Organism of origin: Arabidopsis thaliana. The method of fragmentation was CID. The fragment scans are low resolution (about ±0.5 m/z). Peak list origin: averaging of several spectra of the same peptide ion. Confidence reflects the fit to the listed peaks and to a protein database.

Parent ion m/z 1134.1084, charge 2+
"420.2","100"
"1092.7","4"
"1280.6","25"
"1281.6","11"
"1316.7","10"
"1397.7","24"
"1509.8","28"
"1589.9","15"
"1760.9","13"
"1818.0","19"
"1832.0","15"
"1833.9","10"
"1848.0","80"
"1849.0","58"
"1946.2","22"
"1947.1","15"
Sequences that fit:
- (+304.21)-DLPQIVC(+57.02)ANC(+57.02)NGLGK(+304.21) [possible]
Explained peaks:
b1: 420.2
y14: 1848.0
y14 M+1: 1849.0
y11: 1509.8
y9-NH3: 1280.6
b11: 1589.9
y9-NH3 M+1: 1281.6